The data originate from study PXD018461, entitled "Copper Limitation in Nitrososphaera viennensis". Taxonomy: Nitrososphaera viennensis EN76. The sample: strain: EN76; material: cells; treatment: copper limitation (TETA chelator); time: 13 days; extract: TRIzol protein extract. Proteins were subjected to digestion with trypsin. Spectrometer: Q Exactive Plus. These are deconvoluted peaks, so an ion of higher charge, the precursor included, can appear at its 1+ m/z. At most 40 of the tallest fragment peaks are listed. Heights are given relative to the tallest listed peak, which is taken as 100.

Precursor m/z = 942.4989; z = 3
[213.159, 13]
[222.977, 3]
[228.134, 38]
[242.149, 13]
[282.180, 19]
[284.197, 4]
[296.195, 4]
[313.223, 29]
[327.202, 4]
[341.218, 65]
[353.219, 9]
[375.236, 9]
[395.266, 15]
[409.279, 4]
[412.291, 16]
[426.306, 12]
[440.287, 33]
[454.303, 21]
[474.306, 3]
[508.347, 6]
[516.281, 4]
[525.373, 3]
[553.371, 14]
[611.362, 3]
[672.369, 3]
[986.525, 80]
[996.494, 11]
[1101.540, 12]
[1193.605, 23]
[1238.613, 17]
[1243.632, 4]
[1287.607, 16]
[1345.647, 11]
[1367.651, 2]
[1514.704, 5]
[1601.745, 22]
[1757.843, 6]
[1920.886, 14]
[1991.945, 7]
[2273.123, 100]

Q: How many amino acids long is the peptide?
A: Peptide length = 26 residues.

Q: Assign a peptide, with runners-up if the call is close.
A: VGALVLPAIAYGVSFEHDPMFHVSLR (99%)

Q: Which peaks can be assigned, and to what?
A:
| m/z | ion |
|---|---|
| 213.159 | LV internal |
| 228.134 | b3 |
| 242.149 | GAL internal |
| 282.180 | LPA internal |
| 284.197 | ALV internal |
| 313.223 | a4 |
| 341.218 | b4 |
| 353.219 | PAIA internal |
| 375.236 | y3 |
| 395.266 | LPAI internal |
| 412.291 | a5 |
| 440.287 | b5 |
| 474.306 | y4 |
| 516.281 | PAIAY internal |
| 525.373 | a6 |
| 553.371 | b6 |
| 611.362 | y5 |
| 986.525 | y8 |
| 1193.605 | y21++ |
| 1238.613 | y10 |
| 1367.651 | y11 |
| 1601.745 | y13 |
| 1757.843 | y15 |
| 1991.945 | y17 |
| 2273.123 | y20 |

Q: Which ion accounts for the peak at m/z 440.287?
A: The signal at m/z 440.287 corresponds to b5, namely the first 5 residues (VGALV), charge 1+.

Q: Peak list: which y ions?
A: y3, y4, y5, y8, y10, y11, y13, y15, y17, y20 and y21.